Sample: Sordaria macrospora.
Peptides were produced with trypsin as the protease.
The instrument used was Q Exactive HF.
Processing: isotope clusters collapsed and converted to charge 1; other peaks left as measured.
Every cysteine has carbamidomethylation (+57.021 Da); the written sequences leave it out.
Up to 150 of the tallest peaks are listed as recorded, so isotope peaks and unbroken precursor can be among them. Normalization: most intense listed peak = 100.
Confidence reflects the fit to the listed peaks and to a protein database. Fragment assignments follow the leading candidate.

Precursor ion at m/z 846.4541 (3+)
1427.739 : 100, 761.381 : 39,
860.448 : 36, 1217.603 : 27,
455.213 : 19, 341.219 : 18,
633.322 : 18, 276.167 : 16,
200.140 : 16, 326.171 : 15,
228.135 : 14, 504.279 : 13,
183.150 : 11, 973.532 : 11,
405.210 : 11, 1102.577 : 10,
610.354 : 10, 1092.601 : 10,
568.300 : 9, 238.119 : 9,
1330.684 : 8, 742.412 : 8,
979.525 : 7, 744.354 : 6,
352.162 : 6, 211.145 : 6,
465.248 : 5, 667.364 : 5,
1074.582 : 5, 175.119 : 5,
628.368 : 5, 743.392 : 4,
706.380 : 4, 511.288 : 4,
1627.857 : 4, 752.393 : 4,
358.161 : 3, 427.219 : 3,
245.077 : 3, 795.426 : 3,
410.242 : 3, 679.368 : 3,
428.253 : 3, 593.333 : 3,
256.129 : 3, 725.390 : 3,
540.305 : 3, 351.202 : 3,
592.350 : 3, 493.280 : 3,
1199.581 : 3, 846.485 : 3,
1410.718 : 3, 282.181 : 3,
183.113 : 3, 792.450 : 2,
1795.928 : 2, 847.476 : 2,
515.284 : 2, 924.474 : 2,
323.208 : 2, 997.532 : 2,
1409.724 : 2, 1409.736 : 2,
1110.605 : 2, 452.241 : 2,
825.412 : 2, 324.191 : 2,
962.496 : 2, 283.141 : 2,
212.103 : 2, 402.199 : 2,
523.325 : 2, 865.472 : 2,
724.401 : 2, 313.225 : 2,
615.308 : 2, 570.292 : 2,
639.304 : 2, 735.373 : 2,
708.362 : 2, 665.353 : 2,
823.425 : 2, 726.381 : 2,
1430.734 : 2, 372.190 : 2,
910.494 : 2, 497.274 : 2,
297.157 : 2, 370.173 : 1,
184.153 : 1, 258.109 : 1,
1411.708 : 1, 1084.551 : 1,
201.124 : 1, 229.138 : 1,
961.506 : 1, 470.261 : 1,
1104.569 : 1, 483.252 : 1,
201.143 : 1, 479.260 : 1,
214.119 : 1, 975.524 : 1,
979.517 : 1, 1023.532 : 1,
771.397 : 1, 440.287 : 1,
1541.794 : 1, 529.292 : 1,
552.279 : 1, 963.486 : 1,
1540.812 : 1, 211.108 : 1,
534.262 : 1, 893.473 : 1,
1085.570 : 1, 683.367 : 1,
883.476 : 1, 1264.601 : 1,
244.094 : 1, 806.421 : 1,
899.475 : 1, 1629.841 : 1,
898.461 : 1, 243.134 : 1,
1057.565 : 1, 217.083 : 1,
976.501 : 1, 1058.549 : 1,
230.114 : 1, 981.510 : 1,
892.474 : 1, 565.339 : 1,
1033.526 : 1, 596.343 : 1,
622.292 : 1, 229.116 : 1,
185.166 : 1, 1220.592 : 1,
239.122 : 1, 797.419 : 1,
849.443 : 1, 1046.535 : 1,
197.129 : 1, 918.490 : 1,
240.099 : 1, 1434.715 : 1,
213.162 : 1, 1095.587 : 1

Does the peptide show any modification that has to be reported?
Nope.

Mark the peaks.
1427.739 (y12); 761.381 (y6); 860.448 (y7); 1217.603 (y10); 455.213 (internal PIDE); 341.219 (b3); 633.322 (y5); 276.167 (y2); 200.140 (a2); 326.171 (internal PID); 228.135 (b2); 504.279 (y4); 183.150 (internal IP-CO); 973.532 (y8); 405.210 (y3); 1102.577 (y9); 610.354 (b6-H2O); 1092.601 (b11-H2O); 568.300 (internal PIDEL); 238.119 (internal PAS-H2O); 1330.684 (y11); 742.412 (b7); 744.354 (y6-NH3); 211.145 (internal IP); 667.364 (internal PIDELV); 175.119 (y1); 628.368 (b6); 511.288 (b5-H2O); 1627.857 (y14); 358.161 (internal IDE); 245.077 (internal DE); 410.242 (b4-H2O); 428.253 (b4); 256.129 (internal PAS); 725.390 (b7-NH3); 1199.581 (y10-H2O); 1410.718 (y12-NH3); 183.113 (internal LS-H2O); 323.208 (b3-H2O); 997.532 (b10); 1409.724 (y12-H2O); 324.191 (b3-NH3); 283.141 (internal NPA); 212.103 (internal NP); 402.199 (internal STVN); 724.401 (b7-H2O); 313.225 (a3); 615.308 (y5-H2O); 372.190 (y6-H2O^2); 910.494 (b9); 370.173 (internal NPAS); 184.153 (internal IP-CO+i); 258.109 (internal QE); 201.124 (internal LS); 229.138 (b2+i); 470.261 (internal ELVQ); 201.143 (a2+i); 214.119 (internal VN); 979.517 (b10-H2O); 1540.812 (y13); 211.108 (b2-NH3); 893.473 (b9-NH3); 243.134 (internal EL); 217.083 (internal DE-CO); 230.114 (internal QE-CO); 229.116 (internal ID); 185.166 (internal LV-CO); 239.122 (internal PAS-H2O+i); 240.099 (internal QE-H2O); 213.162 (internal LV)

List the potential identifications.
NLLSTVNPASIPIDELVQEVETR
Chance of being right: 0.99
Close rivals: nothing close

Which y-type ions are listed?
y1, y2, y3, y4, y5, y6, y7, y8, y9, y10, y11, y12, y13 and y14.